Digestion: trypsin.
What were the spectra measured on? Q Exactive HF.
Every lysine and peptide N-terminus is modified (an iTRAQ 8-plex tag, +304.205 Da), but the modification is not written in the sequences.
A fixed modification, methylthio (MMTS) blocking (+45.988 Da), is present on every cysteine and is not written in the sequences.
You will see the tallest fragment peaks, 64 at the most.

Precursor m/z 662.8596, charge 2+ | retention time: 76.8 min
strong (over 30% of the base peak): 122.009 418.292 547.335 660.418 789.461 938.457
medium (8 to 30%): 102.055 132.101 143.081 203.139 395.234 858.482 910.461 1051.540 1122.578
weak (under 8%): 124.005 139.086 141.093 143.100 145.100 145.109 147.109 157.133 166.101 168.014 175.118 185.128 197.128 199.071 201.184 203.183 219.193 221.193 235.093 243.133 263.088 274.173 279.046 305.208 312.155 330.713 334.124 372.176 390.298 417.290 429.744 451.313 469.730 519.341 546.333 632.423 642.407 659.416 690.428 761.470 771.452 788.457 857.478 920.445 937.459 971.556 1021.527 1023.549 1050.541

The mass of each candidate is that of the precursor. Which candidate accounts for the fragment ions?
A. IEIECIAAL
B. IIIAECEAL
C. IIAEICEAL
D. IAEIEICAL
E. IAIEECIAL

Answer: A
How many b and y ions match? 10 for A, 4 for B, 4 for C, 4 for D and 4 for E.

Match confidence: secure, 99%
Peak assignments: 102.055 imm E, 132.101 y1, 143.081 internal-AA, 185.128 y2-H2O, 203.139 y2, 235.093 internal-CI-CO, 243.133 internal-EI, 263.088 internal-CI, 274.173 y3, 279.046 internal-EC, 305.208 cleaved tag, 334.124 internal-CIA, 372.176 internal-EIE, 390.298 a1, 418.292 b1, 519.341 a2, 547.335 b2, 632.423 a3, 642.407 b3-H2O, 660.418 b3, 761.470 a4, 771.452 b4-H2O, 789.461 b4, 910.461 a5, 920.445 b5-H2O, 938.457 b5, 1023.549 a6, 1051.540 b6, 1122.578 b7